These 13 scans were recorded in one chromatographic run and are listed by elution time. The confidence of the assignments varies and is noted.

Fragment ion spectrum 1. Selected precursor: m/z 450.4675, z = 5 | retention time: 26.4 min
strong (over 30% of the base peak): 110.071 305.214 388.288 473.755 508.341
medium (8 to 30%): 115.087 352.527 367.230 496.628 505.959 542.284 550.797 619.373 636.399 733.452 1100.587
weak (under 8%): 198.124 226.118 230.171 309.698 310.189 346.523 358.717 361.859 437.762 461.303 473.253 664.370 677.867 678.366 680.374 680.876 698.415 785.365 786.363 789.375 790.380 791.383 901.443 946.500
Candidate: (+304.21)-GGR(+28.03)GGGGDHK(+304.21)PQGK(+304.21)
Match confidence: 0.35
Not ruled out: n/a
Measured neutral mass: 2247.301 Da
Fragment annotation:
| m/z | ion |
|---|---|
| 508.341 | y2 |
| 636.399 | y3 |
| 733.452 | y4 |
| 367.230 | y4^2+ |
| 946.500 | b8 |
| 473.755 | b8^2+ |
| 542.284 | b9^2+ |
| 361.859 | b9^3+ |
| 505.959 | b10^3+ |
| 619.373 | y3-17 |
| 310.189 | y3-17^2+ |
| 358.717 | y4-17^2+ |
| 198.124 | int. PQ-28 |
| 226.118 | int. PQ |
| 110.071 | imm(H) |
| 305.214 | tag ion |

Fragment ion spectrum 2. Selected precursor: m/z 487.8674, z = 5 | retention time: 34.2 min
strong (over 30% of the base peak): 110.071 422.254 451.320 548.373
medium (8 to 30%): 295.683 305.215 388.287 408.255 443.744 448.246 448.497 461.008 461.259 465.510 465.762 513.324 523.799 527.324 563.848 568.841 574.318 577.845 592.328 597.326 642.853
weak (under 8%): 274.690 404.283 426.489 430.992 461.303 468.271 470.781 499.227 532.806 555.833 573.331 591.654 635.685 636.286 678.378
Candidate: (+304.21)-ERPVGPLTHTRGDS(+79.97)PK(+304.21)
Match confidence: 0.85
Not ruled out: (+304.21)-ERPVGPLTHT(+79.97)RGDSPK(+304.21) [0.10]
Calculated monoisotopic mass: 2434.2979 Da
Precursor error: +1.1 ppm
Explained intensity: 62%
Measured neutral mass: 2434.301 Da
Fragment annotation under the best match:
| m/z | ion |
|---|---|
| 451.320 | y1 |
| 548.373 | y2 |
| 274.690 | y2^2+ |
| 295.683 | b2^2+ |
| 422.254 | b5^2+ |
| 470.781 | b6^2+ |
| 527.324 | b7^2+ |
| 577.845 | b8^2+ |
| 574.318 | b13^3+ |
| 523.799 | y7-98^2+ |
| 592.328 | y8-98^2+ |
| 642.853 | y9-98^2+ |
| 573.331 | b2-17 |
| 568.841 | b8-18^2+ |
| 468.271 | p-98^5+ |
| 110.071 | imm(H) |
| 305.215 | tag ion |

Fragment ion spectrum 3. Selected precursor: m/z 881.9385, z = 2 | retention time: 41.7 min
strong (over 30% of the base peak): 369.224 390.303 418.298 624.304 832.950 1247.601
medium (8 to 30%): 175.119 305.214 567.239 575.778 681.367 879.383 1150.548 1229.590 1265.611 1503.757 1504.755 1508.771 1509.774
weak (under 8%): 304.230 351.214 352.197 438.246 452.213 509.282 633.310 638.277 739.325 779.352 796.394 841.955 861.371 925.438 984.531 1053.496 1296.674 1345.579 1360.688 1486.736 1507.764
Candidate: (+304.21)-LPPQEDATAS(+79.97)PPR
Match confidence: 0.99
Not ruled out: n/a
Calculated monoisotopic mass: 1761.8623 Da
Precursor error: +0.1 ppm
Explained intensity: 79%
Measured neutral mass: 1761.862 Da
Fragment annotation:
| m/z | ion |
|---|---|
| 175.119 | y1 |
| 369.224 | y3 |
| 1345.579 | y12 |
| 418.298 | b1 |
| 984.531 | b6 |
| 351.214 | y3-18 |
| 352.197 | y3-17 |
| 438.246 | y4-98 |
| 509.282 | y5-98 |
| 681.367 | y7-98 |
| 796.394 | y8-98 |
| 925.438 | y9-98 |
| 1053.496 | y10-98 |
| 567.239 | y10-18^2+ |
| 1150.548 | y11-98 |
| 575.778 | y11-98^2+ |
| 1247.601 | y12-98 |
| 624.304 | y12-98^2+ |
| 1296.674 | b10-98 |
| 390.303 | a1 |
| 832.950 | p-98^2+ |
| 452.213 | int. PPQE |
| 638.277 | int. PPQEDA |
| 305.214 | tag ion |

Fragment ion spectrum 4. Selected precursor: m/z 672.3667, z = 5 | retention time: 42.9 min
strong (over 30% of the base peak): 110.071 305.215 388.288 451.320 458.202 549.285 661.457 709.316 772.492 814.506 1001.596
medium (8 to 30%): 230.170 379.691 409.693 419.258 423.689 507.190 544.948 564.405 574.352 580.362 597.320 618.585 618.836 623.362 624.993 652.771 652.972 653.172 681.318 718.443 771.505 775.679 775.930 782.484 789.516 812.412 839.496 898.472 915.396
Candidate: (+304.21)-EDC(+57.02)HS(+79.97)PTSK(+304.21)PPK(+304.21)PDQPLK(+304.21)
Match confidence: 0.99
Not ruled out: n/a
Calculated monoisotopic mass: 3356.7946 Da
Precursor error: +0.7 ppm
Explained intensity: 73%
Measured neutral mass: 3356.797 Da
Fragment annotation:
| m/z | ion |
|---|---|
| 451.320 | y1 |
| 564.405 | y2 |
| 661.457 | y3 |
| 789.516 | y4 |
| 1001.596 | y6 |
| 814.506 | y9^2+ |
| 782.484 | y13^3+ |
| 549.285 | b2 |
| 709.316 | b3 |
| 423.689 | b4^2+ |
| 507.190 | b5^2+ |
| 771.505 | y4-18 |
| 772.492 | y4-17 |
| 915.396 | b5-98 |
| 458.202 | b5-98^2+ |
| 681.318 | a3 |
| 652.771 | p-98^5+ |
| 718.443 | int. PTSK(+304.21) |
| 839.496 | int. PPK(+304.21)PD |
| 110.071 | imm(H) |
| 305.215 | tag ion |
| 652.972 | p-98^5+ 13C |
| 653.172 | p-98^5+ 13C2 |

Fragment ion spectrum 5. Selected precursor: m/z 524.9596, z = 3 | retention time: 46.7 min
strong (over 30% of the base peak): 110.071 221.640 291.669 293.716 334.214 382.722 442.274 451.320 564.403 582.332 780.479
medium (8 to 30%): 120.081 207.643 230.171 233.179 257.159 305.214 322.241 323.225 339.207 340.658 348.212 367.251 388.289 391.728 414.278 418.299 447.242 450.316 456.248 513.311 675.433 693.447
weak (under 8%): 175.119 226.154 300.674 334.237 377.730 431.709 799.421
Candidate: (+304.21)-HAS(+79.97)ISELK(+304.21)
Match confidence: 0.99
Not ruled out: n/a
Calculated monoisotopic mass: 1571.8570 Da
Precursor error: +0.0 ppm
Explained intensity: 60%
Measured neutral mass: 1571.857 Da
Fragment annotation:
| m/z | ion |
|---|---|
| 451.320 | y1 |
| 564.403 | y2 |
| 693.447 | y3 |
| 780.479 | y4 |
| 442.274 | b1 |
| 221.640 | b1^2+ |
| 513.311 | b2 |
| 257.159 | b2^2+ |
| 340.658 | b3^2+ |
| 675.433 | y3-18 |
| 582.332 | b3-98 |
| 291.669 | b3-98^2+ |
| 348.212 | b4-98^2+ |
| 391.728 | b5-98^2+ |
| 431.709 | b5-18^2+ |
| 456.248 | b6-98^2+ |
| 414.278 | a1 |
| 110.071 | imm(H) |
| 305.214 | tag ion |

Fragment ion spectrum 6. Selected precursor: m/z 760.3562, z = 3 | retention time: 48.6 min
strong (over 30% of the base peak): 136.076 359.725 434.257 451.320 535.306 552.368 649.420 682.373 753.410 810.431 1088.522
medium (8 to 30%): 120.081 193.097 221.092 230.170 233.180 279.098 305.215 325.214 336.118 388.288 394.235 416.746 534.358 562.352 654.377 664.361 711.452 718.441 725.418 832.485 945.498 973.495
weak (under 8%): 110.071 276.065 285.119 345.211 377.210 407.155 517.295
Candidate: (+304.21)-ETFAGYDC(+57.02)TNS(+79.97)PTK(+304.21)
Match confidence: 0.99
Not ruled out: n/a
Calculated monoisotopic mass: 2278.0474 Da
Precursor error: -0.3 ppm
Explained intensity: 89%
Measured neutral mass: 2278.047 Da
Fragment annotation:
| m/z | ion |
|---|---|
| 451.320 | y1 |
| 552.368 | y2 |
| 649.420 | y3 |
| 325.214 | y3^2+ |
| 434.257 | b1 |
| 535.306 | b2 |
| 682.373 | b3 |
| 753.410 | b4 |
| 810.431 | b5 |
| 973.495 | b6 |
| 1088.522 | b7 |
| 534.358 | y2-18 |
| 718.441 | y4-98 |
| 359.725 | y4-98^2+ |
| 832.485 | y5-98 |
| 416.746 | y5-98^2+ |
| 517.295 | b2-18 |
| 664.361 | b3-18 |
| 654.377 | a3 |
| 725.418 | a4 |
| 945.498 | a6 |
| 193.097 | int. GY-28 |
| 221.092 | int. GY |
| 276.065 | int. DC(+57.02) |
| 279.098 | int. YD |
| 336.118 | int. GYD |
| 407.155 | int. AGYD |
| 120.081 | imm(F) |
| 136.076 | imm(Y) |
| 305.215 | tag ion |

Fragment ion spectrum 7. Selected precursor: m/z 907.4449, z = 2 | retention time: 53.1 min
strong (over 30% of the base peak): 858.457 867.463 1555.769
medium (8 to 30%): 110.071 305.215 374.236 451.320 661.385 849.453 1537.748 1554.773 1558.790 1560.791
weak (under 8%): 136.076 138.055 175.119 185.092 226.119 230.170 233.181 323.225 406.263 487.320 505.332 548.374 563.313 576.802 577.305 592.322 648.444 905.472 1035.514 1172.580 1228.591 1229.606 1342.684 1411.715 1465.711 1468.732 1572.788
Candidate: (+304.21)-S(+79.97)LGHEVNELTSSR as its M+1 isotope
Match confidence: 0.85
Not ruled out: n/a
Calculated monoisotopic mass: 1811.8739 Da
Explained intensity: 13%
Measured neutral mass: 1812.875 Da (M+1 peak)
Fragment annotation:
| m/z | ion |
|---|---|
| 175.119 | y1 |
| 563.313 | y5 |
| 905.472 | y8 |
| 1228.591 | y11 |
| 487.320 | b2-98 |
| 576.802 | b8-98^2+ |
| 110.071 | imm(H) |
| 305.215 | tag ion |
| 577.305 | b8-98^2+ 13C |

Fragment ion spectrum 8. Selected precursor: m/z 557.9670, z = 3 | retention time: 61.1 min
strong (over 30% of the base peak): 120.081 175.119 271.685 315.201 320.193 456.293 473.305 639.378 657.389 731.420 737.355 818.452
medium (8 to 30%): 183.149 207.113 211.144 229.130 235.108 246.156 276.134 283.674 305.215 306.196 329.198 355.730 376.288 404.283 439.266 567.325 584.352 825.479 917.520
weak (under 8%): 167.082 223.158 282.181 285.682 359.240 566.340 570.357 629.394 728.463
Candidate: (+304.21)-VS(+79.97)PSVSFQPLAR
Match confidence: 0.99
Not ruled out: n/a
Calculated monoisotopic mass: 1670.8718 Da
Precursor error: +4.4 ppm
Explained intensity: 70%
Measured neutral mass: 1670.879 Da
Fragment annotation:
| m/z | ion |
|---|---|
| 175.119 | y1 |
| 246.156 | y2 |
| 359.240 | y3 |
| 456.293 | y4 |
| 584.352 | y5 |
| 731.420 | y6 |
| 818.452 | y7 |
| 917.520 | y8 |
| 404.283 | b1 |
| 229.130 | y2-17 |
| 439.266 | y4-17 |
| 567.325 | y5-17 |
| 473.305 | b2-98 |
| 570.357 | b3-98 |
| 657.389 | b4-98 |
| 737.355 | b4-18 |
| 376.288 | a1 |
| 183.149 | int. PL-28 |
| 207.113 | int. SF-28 |
| 211.144 | int. PL |
| 235.108 | int. SF |
| 276.134 | int. FQ |
| 282.181 | int. PLA |
| 120.081 | imm(F) |
| 305.215 | tag ion |

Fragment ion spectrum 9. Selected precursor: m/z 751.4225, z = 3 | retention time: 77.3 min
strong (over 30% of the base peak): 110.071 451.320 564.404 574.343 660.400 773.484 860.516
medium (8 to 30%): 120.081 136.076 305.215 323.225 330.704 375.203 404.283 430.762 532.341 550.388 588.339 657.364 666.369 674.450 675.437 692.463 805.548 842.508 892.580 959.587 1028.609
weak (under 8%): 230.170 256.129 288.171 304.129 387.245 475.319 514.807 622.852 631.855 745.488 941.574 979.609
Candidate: (+304.21)-VQQLSVS(+79.97)FSSLQIK(+304.21)
Match confidence: 0.99
Not ruled out: n/a
Calculated monoisotopic mass: 2251.2474 Da
Precursor error: -0.8 ppm
Explained intensity: 70%
Measured neutral mass: 2251.246 Da
Fragment annotation:
| m/z | ion |
|---|---|
| 451.320 | y1 |
| 564.404 | y2 |
| 692.463 | y3 |
| 805.548 | y4 |
| 892.580 | y5 |
| 979.609 | y6 |
| 404.283 | b1 |
| 532.341 | b2 |
| 660.400 | b3 |
| 773.484 | b4 |
| 860.516 | b5 |
| 959.587 | b6 |
| 674.450 | y3-18 |
| 675.437 | y3-17 |
| 842.508 | b5-18 |
| 941.574 | b6-18 |
| 1028.609 | b7-98 |
| 745.488 | a4 |
| 120.081 | imm(F) |
| 305.215 | tag ion |

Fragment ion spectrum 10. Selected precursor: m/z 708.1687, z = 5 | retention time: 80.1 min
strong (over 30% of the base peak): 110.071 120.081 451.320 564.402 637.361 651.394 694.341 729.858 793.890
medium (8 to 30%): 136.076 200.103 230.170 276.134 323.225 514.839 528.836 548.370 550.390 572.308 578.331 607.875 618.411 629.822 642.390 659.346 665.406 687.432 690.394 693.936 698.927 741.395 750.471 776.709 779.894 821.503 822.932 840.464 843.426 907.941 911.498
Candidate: (+304.21)-NRDPDAGIDEAQVEQDAQALFQAGELK(+304.21)
Match confidence: 0.90
Not ruled out: n/a
Calculated monoisotopic mass: 3535.8040 Da
Precursor error: +0.9 ppm
Explained intensity: 57%
Measured neutral mass: 3535.807 Da
Fragment annotation:
| m/z | ion |
|---|---|
| 451.320 | y1 |
| 564.402 | y2 |
| 750.471 | y4 |
| 821.503 | y5 |
| 690.394 | b3 |
| 572.308 | b8^2+ |
| 629.822 | b9^2+ |
| 694.341 | b10^2+ |
| 729.858 | b11^2+ |
| 793.890 | b12^2+ |
| 843.426 | b13^2+ |
| 907.941 | b14^2+ |
| 200.103 | int. AQ |
| 276.134 | int. FQ |
| 120.081 | imm(F) |

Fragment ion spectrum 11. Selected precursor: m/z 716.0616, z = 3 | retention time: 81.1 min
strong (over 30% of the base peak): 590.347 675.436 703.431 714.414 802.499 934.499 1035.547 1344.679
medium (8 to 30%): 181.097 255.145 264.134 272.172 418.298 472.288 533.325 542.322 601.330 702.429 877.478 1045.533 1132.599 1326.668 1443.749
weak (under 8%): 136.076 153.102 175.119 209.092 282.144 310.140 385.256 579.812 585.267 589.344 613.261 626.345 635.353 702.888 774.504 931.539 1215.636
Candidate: (+304.21)-LDGLVET(-18.01)PTGYIESLPR
Match confidence: 0.90
Not ruled out: n/a
Calculated monoisotopic mass: 2145.1642 Da
Precursor error: -0.6 ppm
Explained intensity: 90%
Measured neutral mass: 2145.163 Da
Fragment annotation:
| m/z | ion |
|---|---|
| 175.119 | y1 |
| 272.172 | y2 |
| 385.256 | y3 |
| 472.288 | y4 |
| 601.330 | y5 |
| 714.414 | y6 |
| 877.478 | y7 |
| 934.499 | y8 |
| 1035.547 | y9 |
| 1132.599 | y10 |
| 1215.636 | y11 |
| 1344.679 | y12 |
| 1443.749 | y13 |
| 418.298 | b1 |
| 533.325 | b2 |
| 590.347 | b3 |
| 703.431 | b4 |
| 802.499 | b5 |
| 931.539 | b6 |
| 255.145 | y2-17 |
| 1326.668 | y12-18 |
| 675.436 | a4 |
| 774.504 | a5 |
| 153.102 | int. T(-18.01)P-28 |
| 181.097 | int. T(-18.01)P |
| 264.134 | int. T(-18.01)PT-18 |
| 282.144 | int. T(-18.01)PT |
| 310.140 | int. ET(-18.01)P |
| 136.076 | imm(Y) |

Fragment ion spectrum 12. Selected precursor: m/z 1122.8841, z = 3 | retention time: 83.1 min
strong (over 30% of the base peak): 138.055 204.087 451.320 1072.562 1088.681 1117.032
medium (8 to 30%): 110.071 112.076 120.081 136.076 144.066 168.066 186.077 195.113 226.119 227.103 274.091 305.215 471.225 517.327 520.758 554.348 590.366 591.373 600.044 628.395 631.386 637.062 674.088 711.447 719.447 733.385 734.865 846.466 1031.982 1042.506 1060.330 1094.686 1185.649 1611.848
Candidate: (+304.21)-TRS(+79.97)PDVISSASTALS(+79.97)QDIPEIASEALSR as its M+1 isotope
Match confidence: 0.35
Not ruled out: (+304.21)-TRS(+79.97)PDVISSAS(+79.97)TALSQDIPEIASEALSR as its M+1 isotope [0.15]; (+304.21)-TRS(+79.97)PDVISS(+79.97)ASTALSQDIPEIASEALSR as its M+1 isotope [0.15]; (+304.21)-TRS(+79.97)PDVIS(+79.97)SASTALSQDIPEIASEALSR as its M+1 isotope [0.15]
Measured neutral mass: 3365.630 Da (M+1 peak)
Fragment annotation under the best match:
| m/z | ion |
|---|---|
| 733.385 | y7 |
| 846.466 | y8 |
| 1072.562 | y10 |
| 1185.649 | y11 |
| 471.225 | b5^2+ |
| 520.758 | b6^2+ |
| 631.386 | b3-98 |
| 305.215 | tag ion |

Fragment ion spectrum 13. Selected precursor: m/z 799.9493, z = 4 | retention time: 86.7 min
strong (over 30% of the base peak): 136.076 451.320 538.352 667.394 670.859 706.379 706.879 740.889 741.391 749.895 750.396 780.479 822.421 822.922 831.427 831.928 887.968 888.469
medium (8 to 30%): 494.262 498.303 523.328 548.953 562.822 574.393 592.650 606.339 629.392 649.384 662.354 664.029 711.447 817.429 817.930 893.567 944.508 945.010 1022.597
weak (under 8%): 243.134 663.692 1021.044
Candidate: (+304.21)-AVVHGLNESEASYLITSVELLESK(+304.21)
Match confidence: 0.99
Not ruled out: n/a
Calculated monoisotopic mass: 3195.7524 Da
Precursor error: +4.9 ppm
Explained intensity: 92%
Measured neutral mass: 3195.768 Da
Fragment annotation:
| m/z | ion |
|---|---|
| 451.320 | y1 |
| 538.352 | y2 |
| 667.394 | y3 |
| 780.479 | y4 |
| 893.567 | y5 |
| 1022.597 | y6 |
| 574.393 | b3 |
| 711.447 | b4 |
| 498.303 | b7^2+ |
| 562.822 | b8^2+ |
| 606.339 | b9^2+ |
| 670.859 | b10^2+ |
| 706.379 | b11^2+ |
| 749.895 | b12^2+ |
| 831.427 | b13^2+ |
| 887.968 | b14^2+ |
| 944.508 | b15^2+ |
| 649.384 | y3-18 |
| 740.889 | b12-18^2+ |
| 822.421 | b13-18^2+ |
| 243.134 | int. EL |
| 136.076 | imm(Y) |
| 706.879 | b11^2+ 13C |
| 741.391 | b12-18^2+ 13C |
| 750.396 | b12^2+ 13C |
| 822.922 | b13-18^2+ 13C |
| 831.928 | b13^2+ 13C |
| 888.469 | b14^2+ 13C |
| 945.010 | b15^2+ 13C |

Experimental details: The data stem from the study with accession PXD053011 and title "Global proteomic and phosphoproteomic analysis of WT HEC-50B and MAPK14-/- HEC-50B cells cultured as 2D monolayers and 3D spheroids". Derived from Homo sapiens. The sample: strain: HEC-50B; material: cells; time: 12 days culture; extract: phosphopeptides (Fe-NTA enrichment); mixed conditions: wild type and MAPK14 knockout, 2D monolayer and 3D spheroid; fraction: 2. Protease: trypsin. MS instrument: Orbitrap Exploris 480 | fragmentation: HCD.